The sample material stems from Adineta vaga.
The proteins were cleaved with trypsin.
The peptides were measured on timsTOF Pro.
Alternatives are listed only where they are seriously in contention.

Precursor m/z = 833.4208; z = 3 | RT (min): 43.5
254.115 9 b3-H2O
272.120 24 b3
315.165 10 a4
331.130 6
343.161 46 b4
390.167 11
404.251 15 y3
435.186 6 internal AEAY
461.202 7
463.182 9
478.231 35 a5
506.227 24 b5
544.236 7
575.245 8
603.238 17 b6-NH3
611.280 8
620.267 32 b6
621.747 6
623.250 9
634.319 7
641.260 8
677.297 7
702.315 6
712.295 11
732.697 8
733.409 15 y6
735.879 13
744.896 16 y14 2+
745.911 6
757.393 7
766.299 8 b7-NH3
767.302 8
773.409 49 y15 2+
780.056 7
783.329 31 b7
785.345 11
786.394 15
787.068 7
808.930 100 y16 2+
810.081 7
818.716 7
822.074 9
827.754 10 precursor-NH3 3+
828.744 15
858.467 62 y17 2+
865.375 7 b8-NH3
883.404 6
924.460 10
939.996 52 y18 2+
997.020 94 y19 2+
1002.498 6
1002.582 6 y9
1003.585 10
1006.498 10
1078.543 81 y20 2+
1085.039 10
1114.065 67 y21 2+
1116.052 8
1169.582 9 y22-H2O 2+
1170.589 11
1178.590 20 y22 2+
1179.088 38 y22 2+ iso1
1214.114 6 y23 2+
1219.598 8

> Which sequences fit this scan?
AAEAYNYVAGGEDGKGLVETVKEK [confident, 99%]

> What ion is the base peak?
The ion at m/z 808.930 is y16 2+, corresponding to the last 16 residues (AGGEDGKGLVETVKEK), charge 2+.